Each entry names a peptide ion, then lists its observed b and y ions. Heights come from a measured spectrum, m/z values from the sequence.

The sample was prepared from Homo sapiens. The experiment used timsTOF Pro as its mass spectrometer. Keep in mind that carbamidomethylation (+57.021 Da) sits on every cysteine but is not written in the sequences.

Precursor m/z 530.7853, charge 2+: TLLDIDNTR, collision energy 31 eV
215.139 [6] b2
276.167 [5] y2
328.223 [5] b3
390.210 [18] y3
443.250 [9] b4
505.237 [25] y4
618.321 [49] y5
733.348 [100] y6
785.404 [2] b7
846.432 [95] y7
959.516 [8] y8

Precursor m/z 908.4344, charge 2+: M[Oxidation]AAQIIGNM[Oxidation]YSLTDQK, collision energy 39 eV
219.080 [47] b2
290.117 [45] b3
390.198 [27] y3
418.175 [55] b4
491.246 [47] y4
531.260 [100] b5
604.330 [58] y5
644.344 [97] b6
691.362 [30] y6
701.365 [32] b7
815.408 [6] b8
854.425 [42] y7
962.443 [27] b9
1001.461 [21] y8
1115.504 [15] y9
1125.507 [12] b10
1172.525 [45] y10
1285.609 [35] y11
1325.623 [15] b12
1398.693 [8] y12

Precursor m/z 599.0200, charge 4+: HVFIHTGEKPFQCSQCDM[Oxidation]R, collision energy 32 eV
237.135 [68] b2
317.677 [47] b5++
322.154 [88] y2
368.200 [55] b6++
384.203 [50] b3
396.711 [56] b7++
406.655 [33] y6++
437.181 [53] y3
461.233 [89] b8++
497.287 [83] b4
525.280 [100] b9++
550.700 [24] y8++
573.806 [51] b10++
597.212 [78] y4
634.346 [39] b5
647.341 [26] b11++
711.370 [18] b12++
725.271 [37] y5
735.394 [49] b6
736.808 [16] y11++
791.385 [37] b13++
792.415 [37] b7
801.329 [17] y12++
812.303 [20] y6
829.840 [29] y13++
880.363 [60] y14++
898.930 [40] b15++
921.458 [32] b8
972.333 [42] y7
1036.459 [7] b17++
1049.553 [14] b9
1100.392 [25] y8
1344.513 [10] y10

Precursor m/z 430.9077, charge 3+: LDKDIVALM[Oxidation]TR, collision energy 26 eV
268.647 [22] y4++
276.167 [27] y2
357.213 [28] b3
410.241 [19] y7++
423.202 [28] y3
472.240 [100] b4
508.278 [10] b9++
536.286 [27] y4
585.324 [43] b5
589.316 [23] y10++
607.323 [73] y5
684.393 [10] b6
706.392 [18] y6
755.430 [18] b7
819.476 [5] y7
934.503 [10] y8

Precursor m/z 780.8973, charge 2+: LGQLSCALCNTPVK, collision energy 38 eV
299.171 [100] b3
343.234 [36] y3
412.255 [25] b4
444.282 [30] y4
499.287 [24] b5
558.325 [53] y5
659.318 [25] b6
718.355 [28] y6
730.355 [26] b7
831.439 [45] y7
843.439 [15] b8
902.476 [33] y8
1062.507 [35] y9
1149.539 [23] y10
1218.561 [15] b11
1262.623 [6] y11
1447.703 [14] y13

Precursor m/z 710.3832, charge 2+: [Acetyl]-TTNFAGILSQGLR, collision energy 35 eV
345.224 [34] y3
359.156 [33] b3
473.283 [36] y4
506.225 [65] b4
560.315 [35] y5
577.262 [33] b5
634.283 [27] b6
673.399 [94] y6
747.367 [30] b7
786.483 [64] y7
843.505 [100] y8
860.451 [18] b8
914.542 [45] y9
1061.610 [30] y10
1175.653 [17] y11

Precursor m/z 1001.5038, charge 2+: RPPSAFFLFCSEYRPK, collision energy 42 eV
254.161 [55] b2
400.267 [59] y3
509.283 [37] b5
563.330 [100] y4
656.352 [39] b6
779.405 [37] y6
916.504 [27] b8
939.435 [50] y7
1063.572 [49] b9
1086.504 [38] y8
1199.588 [19] y9
1310.635 [47] b11
1439.678 [31] b12

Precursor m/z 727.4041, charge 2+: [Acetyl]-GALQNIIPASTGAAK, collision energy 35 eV
284.160 [36] b3
346.208 [21] y4
412.219 [22] b4
447.256 [16] y5
526.262 [45] b5
534.288 [60] y6
605.325 [19] y7
639.346 [56] b6
702.378 [99] y8
752.430 [24] b7
815.462 [100] y9
849.483 [18] b8
928.546 [23] y10
1042.589 [41] y11
1170.648 [15] y12

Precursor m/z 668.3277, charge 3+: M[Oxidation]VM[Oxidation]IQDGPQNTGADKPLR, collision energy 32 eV
247.111 [50] b2
378.722 [17] y7++
385.256 [27] y3
394.146 [25] b3
429.246 [26] y8++
486.267 [28] y9++
507.231 [38] b4
513.351 [38] y4
550.296 [21] y10++
598.823 [29] y11++
627.333 [100] y12++
628.378 [28] y5
635.289 [23] b5
684.847 [64] y13++
699.415 [29] y6
748.876 [25] y14++
750.316 [24] b6
756.436 [40] y7
805.418 [39] y15++
807.338 [26] b7
857.484 [29] y8
878.936 [28] y16++
928.470 [27] y17++
971.527 [21] y9
1099.585 [16] y10
1146.492 [18] b10
1196.638 [31] y11
1253.660 [9] y12
1368.687 [12] y13

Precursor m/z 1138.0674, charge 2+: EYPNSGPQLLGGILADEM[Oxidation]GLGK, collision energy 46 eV
374.240 [24] y4
390.166 [41] b3
504.209 [54] b4
521.275 [100] y5
591.241 [93] b5
648.262 [50] b6
650.318 [46] y6
765.345 [68] y7
836.382 [25] y8
873.374 [11] b8
949.466 [37] y9
986.458 [24] b9
1062.550 [68] y10
1099.542 [51] b10
1119.571 [25] y11
1156.563 [29] b11
1176.593 [88] y12
1289.677 [12] y13
1684.894 [12] y17

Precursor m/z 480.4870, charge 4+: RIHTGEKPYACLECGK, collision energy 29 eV
204.129 [19] b3++
204.134 [11] y2
254.653 [19] b4++
270.192 [12] b2
283.164 [26] b5++
347.685 [27] b6++
364.165 [100] y3
407.251 [47] b3
411.733 [25] b7++
460.259 [26] b8++
493.208 [26] y4
508.299 [10] b4
541.791 [23] b9++
549.241 [11] y9++
565.320 [14] b5
577.309 [41] b10++
606.292 [25] y5
613.289 [16] y10++
657.325 [12] b11++
677.810 [12] y11++
694.363 [32] b6
766.322 [14] y6
822.458 [17] b7
837.359 [13] y7
1000.423 [9] y8
1097.475 [12] y9

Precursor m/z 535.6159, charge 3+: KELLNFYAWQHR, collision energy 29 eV
258.145 [10] b2
312.178 [29] y2
313.662 [16] y4++
349.180 [11] y5++
371.229 [8] b3
430.712 [14] y6++
440.236 [30] y3
484.313 [9] b4
490.266 [9] b8++
504.246 [12] y7++
561.267 [15] y8++
598.356 [11] b5
617.809 [14] y9++
626.316 [43] y4
647.335 [10] b10++
674.352 [8] y10++
697.353 [100] y5
738.873 [8] y11++
745.424 [20] b6
860.416 [23] y6
908.488 [8] b7
979.525 [2] b8
1007.485 [6] y7
1121.528 [10] y8
1165.604 [6] b9
1234.612 [5] y9

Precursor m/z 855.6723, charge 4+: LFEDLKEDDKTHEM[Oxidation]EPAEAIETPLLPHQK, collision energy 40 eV
275.171 [41] y2
390.202 [57] b3
412.230 [38] y3
416.756 [51] y7++
467.279 [46] y8++
505.229 [15] b4
509.283 [100] y4
622.367 [31] y5
667.827 [20] b11++
688.383 [36] y12++
735.451 [31] y6
736.357 [27] b12++
746.408 [31] b6
832.504 [30] y7
874.396 [25] b14++
933.552 [49] y8
938.917 [41] b15++
987.443 [51] b16++
1022.962 [25] b17++
1062.594 [25] y9
1087.483 [30] b18++
1123.002 [70] b19++
1179.544 [41] b20++
1244.065 [30] b21++
1246.715 [14] y11
1294.589 [43] b22++

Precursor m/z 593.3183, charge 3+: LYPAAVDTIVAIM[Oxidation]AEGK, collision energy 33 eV
277.155 [31] b2
333.177 [72] y3
404.214 [54] y4
445.245 [49] b4
516.282 [43] b5
551.249 [73] y5
664.333 [73] y6
730.377 [15] b7
735.371 [72] y7
751.400 [100] y15++
834.439 [54] y8
1163.598 [12] y11